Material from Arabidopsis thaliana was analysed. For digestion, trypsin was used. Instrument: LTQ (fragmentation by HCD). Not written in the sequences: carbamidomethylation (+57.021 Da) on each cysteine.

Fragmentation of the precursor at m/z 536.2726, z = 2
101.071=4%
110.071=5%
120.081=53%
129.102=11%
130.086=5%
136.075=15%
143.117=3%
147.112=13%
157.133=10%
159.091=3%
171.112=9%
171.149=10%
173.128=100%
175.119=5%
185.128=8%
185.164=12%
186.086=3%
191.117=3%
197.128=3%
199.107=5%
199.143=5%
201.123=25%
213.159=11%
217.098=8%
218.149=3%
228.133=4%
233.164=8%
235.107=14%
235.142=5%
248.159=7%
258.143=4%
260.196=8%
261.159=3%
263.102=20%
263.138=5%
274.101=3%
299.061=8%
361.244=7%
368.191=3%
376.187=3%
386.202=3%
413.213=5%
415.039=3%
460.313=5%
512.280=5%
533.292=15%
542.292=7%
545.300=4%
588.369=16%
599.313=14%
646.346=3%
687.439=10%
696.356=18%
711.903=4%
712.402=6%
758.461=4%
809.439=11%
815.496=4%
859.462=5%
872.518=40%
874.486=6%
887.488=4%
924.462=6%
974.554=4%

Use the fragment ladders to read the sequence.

The neutral mass is 1070.531 Da for the 2+ precursor at m/z 536.2726.

The y-ion series, read from the C-terminus, with a start of 19.018 (water plus a proton):
y1 147.112: +128.094 = K
y2 260.196: +113.084 = L/I
y(n) 533.292: +273.096 = possibly C(+57.02) + L/I, or S + W (order not shown)
y(n) 696.356: +163.064 = Y
y(n) 809.439: +113.083 = L/I
y(n) 924.462: +115.023 = D
What is left from the last y ion to MH+: 147.08 = F

b series read N-terminus first; origin at a proton (1.007):
b2 263.102: +262.095 = possibly D + F, or M + M (order not shown)
b3 376.187: +113.085 = L/I

These singly charged ions give only part of the sequence: FDLY[273.096 Da]LK. Mass does not tell L from I, so L stands for either.

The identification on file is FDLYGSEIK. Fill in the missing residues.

Gap 273.096 -> GSE (273.096)
Whole peptide: calculated 1070.528 Da, measured 1070.531.

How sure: 0.99
Peak assignments: 147.11 = y1; 260.20 = y2; 533.29 = y5; 696.36 = y6; 809.44 = y7; 924.46 = y8; 263.10 = b2; 376.19 = b3; 129.10 = y1-H2O; 130.09 = y1-NH3; 258.14 = y5-H2O++; 235.11 = a2; 274.10 = GSE internal; 120.08 = Imm-F; 136.08 = Imm-Y